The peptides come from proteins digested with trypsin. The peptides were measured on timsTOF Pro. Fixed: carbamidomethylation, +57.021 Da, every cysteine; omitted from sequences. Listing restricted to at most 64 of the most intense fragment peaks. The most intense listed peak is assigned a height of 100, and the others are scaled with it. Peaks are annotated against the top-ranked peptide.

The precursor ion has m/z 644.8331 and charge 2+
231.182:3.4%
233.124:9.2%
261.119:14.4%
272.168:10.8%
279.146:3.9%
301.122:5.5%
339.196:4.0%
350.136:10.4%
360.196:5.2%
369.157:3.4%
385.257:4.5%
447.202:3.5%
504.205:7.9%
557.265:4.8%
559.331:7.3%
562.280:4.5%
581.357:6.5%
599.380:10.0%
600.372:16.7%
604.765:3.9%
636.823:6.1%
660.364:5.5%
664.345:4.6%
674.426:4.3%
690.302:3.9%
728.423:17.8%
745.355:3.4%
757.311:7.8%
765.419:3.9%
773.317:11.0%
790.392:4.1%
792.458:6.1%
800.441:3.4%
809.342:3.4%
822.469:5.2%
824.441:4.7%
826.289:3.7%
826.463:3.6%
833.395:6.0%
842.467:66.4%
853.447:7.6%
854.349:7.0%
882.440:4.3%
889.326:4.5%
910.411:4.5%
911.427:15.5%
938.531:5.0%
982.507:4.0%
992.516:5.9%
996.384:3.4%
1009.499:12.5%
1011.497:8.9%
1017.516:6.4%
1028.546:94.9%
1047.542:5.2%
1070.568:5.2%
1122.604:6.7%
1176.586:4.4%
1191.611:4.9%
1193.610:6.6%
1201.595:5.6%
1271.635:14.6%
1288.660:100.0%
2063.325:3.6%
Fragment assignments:
a(2)	233.124
b(2)	261.119
y(2)	272.168
y(3)	385.257
b(3)	447.202
y(5)	599.380
b(5)	690.302
y(6)	728.423
b(6)-H2O	773.317
y(7)-H2O	824.441
y(7)	842.467
b(8)	1017.516
y(8)	1028.546
y(9)	1191.611
precursor	1288.660
ID: PYWNETILPR
Posterior probability: 99%
Mods: none
Chemical formula: C61H89N15O16
Calculated mass: 1287.6612 Da
Intensity explained: 55%
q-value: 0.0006
Neutral mass: 1287.652 Da
Termini: one end was not made by the enzyme
Order not fixed by the main ion series: T6-I7, P9-R10